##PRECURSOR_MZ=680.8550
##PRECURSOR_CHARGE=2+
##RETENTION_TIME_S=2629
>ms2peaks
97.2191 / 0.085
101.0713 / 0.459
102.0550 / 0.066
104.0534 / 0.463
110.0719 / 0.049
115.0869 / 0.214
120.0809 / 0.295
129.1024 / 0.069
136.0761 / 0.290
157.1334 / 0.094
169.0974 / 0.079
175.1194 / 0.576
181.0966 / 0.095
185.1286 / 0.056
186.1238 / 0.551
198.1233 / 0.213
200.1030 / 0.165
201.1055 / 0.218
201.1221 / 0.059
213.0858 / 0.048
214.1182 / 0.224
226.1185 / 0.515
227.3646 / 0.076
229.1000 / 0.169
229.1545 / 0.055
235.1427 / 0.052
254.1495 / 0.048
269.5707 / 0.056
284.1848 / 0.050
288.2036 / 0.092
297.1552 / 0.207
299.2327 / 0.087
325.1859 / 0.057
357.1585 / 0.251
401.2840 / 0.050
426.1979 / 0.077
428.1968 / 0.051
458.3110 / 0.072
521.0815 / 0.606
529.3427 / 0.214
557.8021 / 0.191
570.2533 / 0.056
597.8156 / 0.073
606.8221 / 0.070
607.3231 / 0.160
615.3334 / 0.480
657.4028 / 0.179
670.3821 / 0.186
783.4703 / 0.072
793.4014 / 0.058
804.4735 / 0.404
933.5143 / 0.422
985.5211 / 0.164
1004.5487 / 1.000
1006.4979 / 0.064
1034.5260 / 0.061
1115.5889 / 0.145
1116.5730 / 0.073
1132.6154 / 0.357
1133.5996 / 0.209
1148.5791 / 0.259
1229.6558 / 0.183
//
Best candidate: MPQAEFQQILR
Estimated probability: 99%
Mass error: -1.1 ppm
Share of listed intensity explained: 62%
Bonds covered: 10 of 10
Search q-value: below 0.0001
Protein match: Efflux transporter, AcrB/AcrD/AcrF family, inner membrane component (MXAN_3903, Q1D5J0)
Neutral mass: 1359.695 Da
Peak identities:
- y8, 1004.5487
- y1, 175.1194
- int(PQ), 226.1185
- y10^2, 615.3334
- Imm-M, 104.0534
- Imm-Q, 101.0713
- y7, 933.5143
- y6, 804.4735
- y9, 1132.6154
- Imm-F, 120.0809
- b3, 357.1585
- a2, 201.1055
- y4, 529.3427
- int(PQ-CO), 198.1233
- int(PQA), 297.1552
- y9-H2O^2, 557.8021
- y10, 1229.6558
- y5, 657.4028
- b2, 229.1000
- int(QA), 200.1030
- y9-NH3, 1115.5889
- y2, 288.2036
- int(PQAE), 426.1979
- y10-NH3^2, 606.8221
- Imm-E, 102.0550
- b4, 428.1968
- y3, 401.2840

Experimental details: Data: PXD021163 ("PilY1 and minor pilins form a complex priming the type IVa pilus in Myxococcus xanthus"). The sample comes from Myxococcus xanthus DK 1622. Conditions of this sample: strain: DK1622 derivative. Protease for the digest: trypsin. The peptides were measured on Q Exactive.